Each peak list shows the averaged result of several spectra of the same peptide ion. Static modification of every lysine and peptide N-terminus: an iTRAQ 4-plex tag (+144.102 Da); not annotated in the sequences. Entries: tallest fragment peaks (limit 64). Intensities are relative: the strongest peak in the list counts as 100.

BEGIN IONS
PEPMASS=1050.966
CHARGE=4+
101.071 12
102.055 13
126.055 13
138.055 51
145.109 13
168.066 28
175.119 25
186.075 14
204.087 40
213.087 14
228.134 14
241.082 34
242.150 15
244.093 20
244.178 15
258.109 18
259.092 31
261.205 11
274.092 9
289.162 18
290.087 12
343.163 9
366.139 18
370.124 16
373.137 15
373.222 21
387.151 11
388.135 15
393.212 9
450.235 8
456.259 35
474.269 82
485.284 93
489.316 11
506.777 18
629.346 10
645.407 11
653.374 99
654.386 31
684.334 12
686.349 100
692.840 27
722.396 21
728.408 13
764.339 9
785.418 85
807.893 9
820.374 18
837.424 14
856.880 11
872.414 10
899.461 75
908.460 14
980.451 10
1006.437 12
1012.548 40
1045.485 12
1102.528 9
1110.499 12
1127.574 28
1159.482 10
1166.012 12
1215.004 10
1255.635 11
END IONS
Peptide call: VETPDVNLDQEEEIQMETDEGQGGVNGHADS[+79.9663]PAPVNR (confidence 0.99)
Modifications: phosphorylation on S31
Calculated mass: 4199.8349 Da
Bonds covered: 18 of 36
Protein match: DNA replication licensing factor MCM6 (Mcm6, P97311)
Species: Mus musculus
Order not shown by the fragments: P4-D5, E11-Q15, M16-E20, G21-Q22, G23-H28, A29-D30, P32-A33, P34-V35
Peak identities: b5 (686.349); y6 (653.374); y4 (485.284); b6 (785.418); b3 (474.269); b7 (899.461); b8 (1012.548); b3-H2O (456.259); internal EE-H2O (241.082); y6 13C (654.386); internal EE (259.092); b9 (1127.574); y1 (175.119); b2 (373.222); y7-H3PO4 (722.396); internal DQ (244.093); y7 (820.374); y2 (289.162); internal QE (258.109); internal EEE-H2O (370.124); internal IQ (242.150); b1 (244.178); internal EEE (388.135); internal DQE (373.137); y9-H3PO4 (908.460); internal NL (228.134); internal PD (213.087); y8-H3PO4 (837.424); tag ion (145.109); Imm-E (102.055); Imm-Q (101.071); y22-H3PO4++ (1110.499); y9 (1006.437); b10 (1255.635); internal QEE (387.151); y17++ (856.880); y20-H3PO4++ (980.451); y18-H3PO4++ (872.414); y22++ (1159.482); y23-NH3++ (1215.004); y15++ (764.339); y17-H3PO4++ (807.893); internal NLD (343.163)

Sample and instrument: The sample originates from Mus musculus. Precursors were fragmented using HCD.